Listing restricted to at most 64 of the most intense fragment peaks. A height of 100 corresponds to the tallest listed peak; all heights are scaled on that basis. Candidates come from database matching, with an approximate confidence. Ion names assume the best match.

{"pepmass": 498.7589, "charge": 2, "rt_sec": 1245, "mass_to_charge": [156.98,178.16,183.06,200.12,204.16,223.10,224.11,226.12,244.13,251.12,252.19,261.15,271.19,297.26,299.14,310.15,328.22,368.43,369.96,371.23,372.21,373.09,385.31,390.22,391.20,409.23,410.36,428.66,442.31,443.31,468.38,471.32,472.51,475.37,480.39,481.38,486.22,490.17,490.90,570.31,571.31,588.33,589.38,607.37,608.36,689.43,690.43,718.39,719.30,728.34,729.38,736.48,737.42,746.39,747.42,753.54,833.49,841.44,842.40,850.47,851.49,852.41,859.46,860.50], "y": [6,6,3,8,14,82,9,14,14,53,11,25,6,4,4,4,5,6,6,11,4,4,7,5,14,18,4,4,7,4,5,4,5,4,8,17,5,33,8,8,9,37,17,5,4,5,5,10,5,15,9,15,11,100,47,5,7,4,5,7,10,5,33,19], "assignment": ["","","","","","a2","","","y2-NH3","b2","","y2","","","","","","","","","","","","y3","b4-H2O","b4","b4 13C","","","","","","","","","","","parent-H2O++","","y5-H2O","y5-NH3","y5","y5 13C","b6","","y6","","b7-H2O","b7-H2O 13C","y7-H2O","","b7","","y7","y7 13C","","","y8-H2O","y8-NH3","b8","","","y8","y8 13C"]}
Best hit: HIGTPTENK
Reliability: high
Modified residues: none
Molecular formula: C42H69N13O15
Share of listed intensity explained: 69%
Backbone bonds with an ion: 7 of 8
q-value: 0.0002

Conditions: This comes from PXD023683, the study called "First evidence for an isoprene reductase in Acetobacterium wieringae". Experimental condition: organism: enrichment culture (Acetobacterium wieringae and Comamonas sp.); material: cells; medium: H2/bicarbonate minimal medium; treatment: no isoprene; time: 10 days. Protease: trypsin. Fragment spectra were generated by HCD and measured on Orbitrap Fusion Lumos. The fragment scans are low resolution (about ±0.5 m/z).